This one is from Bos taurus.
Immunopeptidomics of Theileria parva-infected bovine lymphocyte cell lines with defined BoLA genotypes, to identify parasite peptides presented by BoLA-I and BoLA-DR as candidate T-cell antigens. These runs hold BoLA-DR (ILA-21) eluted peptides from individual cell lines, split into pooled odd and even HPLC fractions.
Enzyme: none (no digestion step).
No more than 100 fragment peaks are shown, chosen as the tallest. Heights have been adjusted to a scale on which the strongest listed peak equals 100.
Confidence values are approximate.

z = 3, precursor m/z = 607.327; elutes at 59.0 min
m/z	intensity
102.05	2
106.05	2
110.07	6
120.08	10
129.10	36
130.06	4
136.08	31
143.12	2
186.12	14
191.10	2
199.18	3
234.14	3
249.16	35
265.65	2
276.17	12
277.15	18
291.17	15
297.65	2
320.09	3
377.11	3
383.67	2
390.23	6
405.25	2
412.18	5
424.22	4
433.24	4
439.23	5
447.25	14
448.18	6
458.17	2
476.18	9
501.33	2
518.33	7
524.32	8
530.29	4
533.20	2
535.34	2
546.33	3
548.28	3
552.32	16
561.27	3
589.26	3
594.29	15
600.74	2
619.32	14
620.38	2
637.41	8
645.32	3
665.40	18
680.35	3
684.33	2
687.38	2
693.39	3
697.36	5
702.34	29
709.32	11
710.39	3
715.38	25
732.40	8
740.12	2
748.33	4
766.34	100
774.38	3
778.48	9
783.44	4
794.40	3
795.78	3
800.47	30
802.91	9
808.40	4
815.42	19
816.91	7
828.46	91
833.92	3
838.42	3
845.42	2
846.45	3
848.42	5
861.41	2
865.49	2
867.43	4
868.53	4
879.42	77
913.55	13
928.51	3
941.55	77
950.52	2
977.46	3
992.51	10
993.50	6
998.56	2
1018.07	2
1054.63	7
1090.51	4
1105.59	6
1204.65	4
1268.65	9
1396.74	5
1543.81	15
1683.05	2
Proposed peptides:
1) YIFKYIIIGDM(+15.99)GVGKS | 99%
Modifications: oxidation on M11 | Elemental formula: C86H134N18O23S | Matched intensity: 75% | Backbone bonds with an ion: 14 of 15 | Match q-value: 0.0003 | Organism: Bos taurus | Precursor neutral mass: 1818.959 Da | Residues whose order the peaks leave open: Y1-I2
Assigned peaks: y1 at 106.05, F immonium at 120.08, Y immonium at 136.08, internal-GK at 186.12, y2 at 234.14, a2 at 249.16, y6-CH4SO^2 at 265.65, internal-FK at 276.17, b2 at 277.15, y3 at 291.17, y6^2 at 297.65, internal-GDM(+15.99) at 320.09, internal-GDM(+15.99)G at 377.11, y8^2 at 383.67, y4 at 390.23, internal-KYI at 405.25, b3 at 424.22, internal-FKY at 439.23, y5 at 447.25, internal-KYII at 518.33, a4 at 524.32, y6-CH4SO at 530.29, b4 at 552.32, y6 at 594.29, y7-CH4SO at 645.32, a5 at 687.38, b5-H2O at 697.36, y8-CH4SO at 702.34, y7 at 709.32, b5 at 715.38, y8-H2O at 748.33, y8 at 766.34, a6 at 800.47, y9-CH4SO at 815.42, b6 at 828.46, y9-H2O at 861.41, y9 at 879.42, a7 at 913.55, y10-CH4SO at 928.51, b7 at 941.55, y10 at 992.51, b8 at 1054.63, y11 at 1105.59, y12-CH4SO at 1204.65, y12 at 1268.65, y13 at 1396.74, y14 at 1543.81
Likely co-fragmented peptide: RDYLALNEDLRSWTA [z=3] - y2 at 191.10, b4 at 548.28, b5 at 619.32, b6 at 732.40, b7 at 846.45, y7 at 848.42, y8 at 977.46, b9 at 1090.51